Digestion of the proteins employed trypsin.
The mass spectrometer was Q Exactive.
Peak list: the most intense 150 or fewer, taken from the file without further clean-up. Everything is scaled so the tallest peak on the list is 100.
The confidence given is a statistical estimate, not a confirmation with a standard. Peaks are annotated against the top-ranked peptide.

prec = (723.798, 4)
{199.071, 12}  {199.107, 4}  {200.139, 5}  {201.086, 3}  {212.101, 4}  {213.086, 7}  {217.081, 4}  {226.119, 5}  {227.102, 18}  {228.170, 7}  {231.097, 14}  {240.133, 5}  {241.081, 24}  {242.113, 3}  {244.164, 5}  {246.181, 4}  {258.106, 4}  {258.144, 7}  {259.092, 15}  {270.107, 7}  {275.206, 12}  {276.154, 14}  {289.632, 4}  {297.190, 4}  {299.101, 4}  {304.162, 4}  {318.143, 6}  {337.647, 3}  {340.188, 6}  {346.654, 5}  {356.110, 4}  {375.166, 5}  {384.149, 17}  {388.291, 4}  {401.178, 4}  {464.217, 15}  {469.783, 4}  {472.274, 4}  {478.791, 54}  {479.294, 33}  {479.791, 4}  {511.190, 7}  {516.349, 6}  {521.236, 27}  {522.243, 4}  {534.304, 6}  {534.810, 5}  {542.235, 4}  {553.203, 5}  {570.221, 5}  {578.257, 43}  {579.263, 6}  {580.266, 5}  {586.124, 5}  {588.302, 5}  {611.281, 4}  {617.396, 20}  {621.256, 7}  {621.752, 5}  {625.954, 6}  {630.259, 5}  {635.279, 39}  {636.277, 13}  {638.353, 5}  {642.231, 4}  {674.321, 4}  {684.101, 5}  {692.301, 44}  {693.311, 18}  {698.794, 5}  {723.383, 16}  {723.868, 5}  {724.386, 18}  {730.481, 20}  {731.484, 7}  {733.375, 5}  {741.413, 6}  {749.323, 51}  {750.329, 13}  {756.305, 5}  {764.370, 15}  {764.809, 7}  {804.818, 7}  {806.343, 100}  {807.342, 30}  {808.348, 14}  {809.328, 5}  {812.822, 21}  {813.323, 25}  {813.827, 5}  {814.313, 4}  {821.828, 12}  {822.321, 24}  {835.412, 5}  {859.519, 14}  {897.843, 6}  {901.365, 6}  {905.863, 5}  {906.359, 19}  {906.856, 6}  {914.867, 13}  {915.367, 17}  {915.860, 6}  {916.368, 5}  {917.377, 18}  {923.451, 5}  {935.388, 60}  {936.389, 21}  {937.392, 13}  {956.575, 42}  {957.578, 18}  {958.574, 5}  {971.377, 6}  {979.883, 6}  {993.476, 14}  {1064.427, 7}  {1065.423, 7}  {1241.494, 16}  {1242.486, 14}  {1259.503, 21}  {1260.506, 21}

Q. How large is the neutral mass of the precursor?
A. Result 2891.163 Da; calc: (m/z − 1.00728) × 4.

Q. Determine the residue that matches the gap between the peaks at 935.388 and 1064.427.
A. Here the gap is 129.039, a match for glutamate (E) with its residue mass of 129.043.

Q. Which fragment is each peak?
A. y10 at 806.343, y11 at 935.388, y9 at 749.323, y8 at 692.301, y6 at 578.257, y7 at 635.279, y10 iso1 at 807.342, y5 at 521.236, b14-17^2 at 813.323, b2-18 at 241.081, b10 at 1259.503, b10 iso1 at 1260.506, y11 iso1 at 936.389, b14-18^2 at 812.822, b15-17^2 at 906.359, y11-18 at 917.377, b15^2 iso1 at 915.367, int PGDN at 384.149, b10-18 at 1241.494, y4 at 464.217, b2 at 259.092, a2 at 231.097, y10 iso2 at 808.348, y2 at 276.154, y7 iso1 at 636.277, b15^2 at 914.867, y9 iso1 at 750.329, y11 iso2 at 937.392, b14^2 at 821.828, b13^2 at 764.809, int DPG at 270.107, int DP at 213.086, y12 at 1064.427, b10-18^2 at 621.256, y2-18 at 258.144, y12 iso1 at 1065.423, b15^2 iso2 at 915.860, y7^2 at 318.143, b15-17^2 iso1 at 906.856, y6 iso1 at 579.263, b14-17^2 iso1 at 813.827, b10^2 at 630.259, b15-18^2 at 905.863, y9^2 at 375.166, b15^2 iso3 at 916.368, y8^2 at 346.654, y6^2 at 289.632, y5 iso1 at 522.243, b3-18 at 356.110, y8-18^2 at 337.647

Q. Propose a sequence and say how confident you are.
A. {"EEDDNEKRQDPGDNWEEGGGGGGGMEK": "99%"}

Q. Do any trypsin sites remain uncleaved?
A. The peptide has 2, after K7 and R8.

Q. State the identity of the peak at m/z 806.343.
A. Assignment for m/z 806.343: y10, i.e. the last 10 residues (GGGGGGGMEK), charge 1+.